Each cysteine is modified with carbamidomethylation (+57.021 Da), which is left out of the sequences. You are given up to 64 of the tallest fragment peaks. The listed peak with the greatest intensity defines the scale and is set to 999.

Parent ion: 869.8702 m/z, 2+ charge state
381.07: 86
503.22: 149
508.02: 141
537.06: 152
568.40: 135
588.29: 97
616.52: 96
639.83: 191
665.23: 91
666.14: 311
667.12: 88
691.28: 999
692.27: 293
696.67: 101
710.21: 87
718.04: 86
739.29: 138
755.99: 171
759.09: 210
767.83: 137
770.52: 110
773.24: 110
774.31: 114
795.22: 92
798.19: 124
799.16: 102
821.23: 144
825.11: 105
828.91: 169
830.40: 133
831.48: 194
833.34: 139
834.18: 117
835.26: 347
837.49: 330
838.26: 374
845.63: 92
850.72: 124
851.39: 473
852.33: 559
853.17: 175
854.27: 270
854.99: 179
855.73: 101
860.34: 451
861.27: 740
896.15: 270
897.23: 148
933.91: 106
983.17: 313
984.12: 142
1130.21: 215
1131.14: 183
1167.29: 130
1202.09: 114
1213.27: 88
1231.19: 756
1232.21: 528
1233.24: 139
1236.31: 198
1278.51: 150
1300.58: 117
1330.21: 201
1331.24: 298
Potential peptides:
#1 GFGFVTM(+15.99)STEEEM(+15.99)NK (prob. 99%)
Mods: oxidation on M7 and oxidation on M13 | Elemental formula: C73H111N17O28S2 | Error: +1.9 ppm | Cleavages seen: 11 of 14 | Source protein: RRM domain-containing protein (KP509_23G030100, A0A8T2S0Q3) | Species: Ceratopteris richardii
Explained peaks:
381.07	a4
508.02	b5
537.06	y4
666.14	y5
667.12	y5 M+1
739.29	y12²⁺
755.99	b7
767.83	y13²⁺
795.22	y6
825.11	b8-H2O
896.15	y7
897.23	y7 M+1
983.17	y8
984.12	y8 M+1
1130.21	y9
1131.14	y9 M+1
1213.27	y10-H2O
1231.19	y10
1232.21	y10 M+1
1330.21	y11
1331.24	b12

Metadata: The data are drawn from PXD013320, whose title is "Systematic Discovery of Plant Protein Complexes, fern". The sample analysed here came from Ceratopteris richardii. The sample: run type: fraction series; material: frond extract; extract: native extract, size exclusion chromatography. Peptides were generated by digestion with trypsin. Instrument for these spectra: Orbitrap Fusion. Fragment m/z values are accurate only to about 0.5.